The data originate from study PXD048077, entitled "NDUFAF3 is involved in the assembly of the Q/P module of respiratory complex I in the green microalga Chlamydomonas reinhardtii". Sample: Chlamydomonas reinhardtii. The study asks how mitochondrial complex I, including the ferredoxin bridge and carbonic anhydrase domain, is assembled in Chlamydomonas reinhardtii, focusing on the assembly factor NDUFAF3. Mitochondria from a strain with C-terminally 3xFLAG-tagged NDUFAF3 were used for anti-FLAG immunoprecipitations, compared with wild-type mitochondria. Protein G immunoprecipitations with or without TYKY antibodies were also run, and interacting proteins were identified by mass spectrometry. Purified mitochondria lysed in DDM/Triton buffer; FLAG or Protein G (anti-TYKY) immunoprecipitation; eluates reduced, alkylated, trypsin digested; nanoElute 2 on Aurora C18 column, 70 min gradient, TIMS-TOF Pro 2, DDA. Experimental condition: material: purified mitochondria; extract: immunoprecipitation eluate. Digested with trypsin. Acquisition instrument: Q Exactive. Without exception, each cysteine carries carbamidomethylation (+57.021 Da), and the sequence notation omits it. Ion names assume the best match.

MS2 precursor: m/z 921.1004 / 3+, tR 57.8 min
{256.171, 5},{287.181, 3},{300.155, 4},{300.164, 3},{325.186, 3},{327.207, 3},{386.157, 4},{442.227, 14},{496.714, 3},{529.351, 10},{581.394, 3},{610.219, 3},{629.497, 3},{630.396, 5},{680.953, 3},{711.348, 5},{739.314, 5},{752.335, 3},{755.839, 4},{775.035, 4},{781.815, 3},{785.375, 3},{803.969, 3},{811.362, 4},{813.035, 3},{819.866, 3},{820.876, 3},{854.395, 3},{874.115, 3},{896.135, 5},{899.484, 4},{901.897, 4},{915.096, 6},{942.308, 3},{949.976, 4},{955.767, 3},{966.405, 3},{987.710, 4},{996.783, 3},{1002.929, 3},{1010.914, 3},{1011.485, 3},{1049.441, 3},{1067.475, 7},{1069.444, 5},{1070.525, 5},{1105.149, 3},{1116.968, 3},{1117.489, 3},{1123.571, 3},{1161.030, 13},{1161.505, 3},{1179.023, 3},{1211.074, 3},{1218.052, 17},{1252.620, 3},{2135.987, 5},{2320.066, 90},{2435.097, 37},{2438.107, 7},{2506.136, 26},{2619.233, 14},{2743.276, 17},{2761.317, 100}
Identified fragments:
  529.35 y5
  630.40 y6
  1123.57 y10
  1252.62 y11
  785.38 y13++
  1011.49 y17++
  2135.99 y18
  2320.07 y20
  2435.10 y21
  1218.05 y21++
  2506.14 y22
  2619.23 y23
  327.21 b4
  442.23 b5
  819.87 b15++
  1116.97 b20++
  711.35 y12-NH3++
  811.36 b15-NH3++
  915.10 precursor-H2O+++
  300.16 internal-LAD
Top candidate: AALADPSNSVHQ(deam)MWEYDSQTALVAR
Chance of being right: 0.70
Alternatives: AALADPSN(deam)SVHQMWEYDSQTALVAR, 0.15; something unlisted, 0.15
Organism: Chlamydomonas reinhardtii; Observed mass: 2760.279 Da